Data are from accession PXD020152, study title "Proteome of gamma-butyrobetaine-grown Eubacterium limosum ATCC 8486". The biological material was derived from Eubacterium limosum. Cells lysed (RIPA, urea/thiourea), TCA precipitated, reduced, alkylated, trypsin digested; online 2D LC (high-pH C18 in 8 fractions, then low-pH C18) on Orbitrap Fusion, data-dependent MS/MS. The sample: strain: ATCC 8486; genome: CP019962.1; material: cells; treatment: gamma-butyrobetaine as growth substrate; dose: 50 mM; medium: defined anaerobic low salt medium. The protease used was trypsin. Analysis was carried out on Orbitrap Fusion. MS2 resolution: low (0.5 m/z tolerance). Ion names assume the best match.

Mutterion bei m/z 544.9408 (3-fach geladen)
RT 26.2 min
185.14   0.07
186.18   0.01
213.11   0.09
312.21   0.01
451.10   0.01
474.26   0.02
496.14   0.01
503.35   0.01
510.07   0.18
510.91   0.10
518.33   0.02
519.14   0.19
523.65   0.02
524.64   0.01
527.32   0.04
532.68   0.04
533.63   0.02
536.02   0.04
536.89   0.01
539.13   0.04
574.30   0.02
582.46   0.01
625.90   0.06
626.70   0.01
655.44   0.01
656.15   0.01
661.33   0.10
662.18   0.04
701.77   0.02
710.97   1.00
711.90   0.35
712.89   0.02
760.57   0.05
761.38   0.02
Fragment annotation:
625.90,y11++
661.33,y12++
710.97,y13++
760.57,y14++
213.11,b2+
185.14,a2+
539.13,p-H2O+++
Proposed peptide: IVVASVYGDC[Carbamidomethyl]HDIGK
Match confidence: 99%
Could also be: none
Modifications: carbamidomethylation on C10; Molecular formula: C71H113N19O23S; Theoretical neutral mass: 1631.7977 Da; Intensity explained: 53%; Bond coverage: 4 of 14; Neutral mass: 1631.801 Da